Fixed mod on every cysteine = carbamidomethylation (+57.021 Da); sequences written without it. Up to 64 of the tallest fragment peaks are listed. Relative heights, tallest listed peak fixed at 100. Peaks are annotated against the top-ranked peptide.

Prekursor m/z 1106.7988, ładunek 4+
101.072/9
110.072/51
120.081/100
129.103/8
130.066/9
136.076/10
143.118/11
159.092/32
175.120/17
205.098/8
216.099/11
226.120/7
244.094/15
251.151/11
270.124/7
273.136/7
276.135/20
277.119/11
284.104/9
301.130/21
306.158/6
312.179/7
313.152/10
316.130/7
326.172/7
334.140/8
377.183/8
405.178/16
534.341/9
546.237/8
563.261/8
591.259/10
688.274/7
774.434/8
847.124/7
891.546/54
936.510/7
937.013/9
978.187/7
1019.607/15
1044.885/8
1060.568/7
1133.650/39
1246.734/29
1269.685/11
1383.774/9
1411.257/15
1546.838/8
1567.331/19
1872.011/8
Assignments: 175.120: y1 +R, 534.341: y4 +FVL, 891.546: y7 +PFI, 1019.607: y8 +Q, 1133.650: y9 +N, 1246.734: y10 +L, 1383.774: y11 +H, 1546.838: y12 +Y, 1872.011: y15 +PLD, 936.510: y15++, 1060.568: y17++ +TF, 1269.685: y21++, 1044.885: y27+++, 276.135: b3 +AGF, 405.178: b4 +E, 591.259: b5 +W, 688.274: b6-NH3, 101.072: a2, 377.183: a4, 563.261: a5, 205.098: int(GF), 216.099: int(TN), 226.120: int(PQ), 244.094: int(NE), 251.151: int(HL), 273.136: int(WN-CO), 277.119: int(FE), 301.130: int(WN), 306.158: int(PAH), 313.152: int(TNP), 316.130: int(EW), 326.172: int(PLD), 334.140: int(GFE), 110.072: imm. H, 120.081: imm. F, 136.076: imm. Y, 159.092: imm. W, 937.013: y15++ M+1
Suggested sequence: AGFEWNEDGATNPSQGPQPAHLTFPLDYHLNQPFIFVLR
Assignment confidence: 0.90
Molecular formula: C205H291N53O58 | Precursor mass error: +4.8 ppm | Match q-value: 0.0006

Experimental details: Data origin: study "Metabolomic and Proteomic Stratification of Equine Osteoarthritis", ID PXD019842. The sample under study is from Equus caballus. Sample conditions: material: synovial fluid; extract: native (no depletion). Proteolysis: trypsin. Instrument | Q Exactive.